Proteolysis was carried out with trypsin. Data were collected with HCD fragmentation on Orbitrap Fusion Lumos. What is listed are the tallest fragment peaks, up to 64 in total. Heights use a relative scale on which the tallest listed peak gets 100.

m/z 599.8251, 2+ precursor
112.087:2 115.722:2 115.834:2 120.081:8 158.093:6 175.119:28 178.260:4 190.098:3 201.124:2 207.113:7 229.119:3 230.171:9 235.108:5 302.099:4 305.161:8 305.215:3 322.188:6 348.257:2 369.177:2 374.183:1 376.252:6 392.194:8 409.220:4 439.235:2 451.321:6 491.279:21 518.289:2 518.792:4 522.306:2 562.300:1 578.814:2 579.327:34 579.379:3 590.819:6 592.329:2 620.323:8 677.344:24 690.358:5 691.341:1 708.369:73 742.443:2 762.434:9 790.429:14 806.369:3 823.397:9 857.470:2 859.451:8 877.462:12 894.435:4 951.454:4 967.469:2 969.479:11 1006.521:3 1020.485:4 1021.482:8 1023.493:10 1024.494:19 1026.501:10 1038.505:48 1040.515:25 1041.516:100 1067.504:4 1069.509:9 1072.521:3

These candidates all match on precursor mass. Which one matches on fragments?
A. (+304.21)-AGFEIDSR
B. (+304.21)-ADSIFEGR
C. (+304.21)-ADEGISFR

C, sequence (+304.21)-ADEGISFR.

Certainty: 0.99
Annotation: y6 708.369, y5 579.327, y1 175.119, b4 677.344, b2 491.279, b5 790.429, b6 877.462, y7 823.397, a5 762.434, b6-H2O 859.451, y2-NH3 305.161, b3 620.323, y3-NH3 392.194, imm F 120.081, int SF-CO 207.113, p-H2O 2+ 590.819, b1 376.252, y1-NH3 158.093, y2 322.188, y6-H2O 690.358, int SF 235.108, y3 409.220, int DEG 302.099, tag ion 305.215, y7-NH3 806.369, b7-H2O 1006.521, a1 348.257, imm R-NH3 112.087, a3 592.329, int IS 201.124, y4 522.306, y6-NH3 691.341, y5-NH3 562.300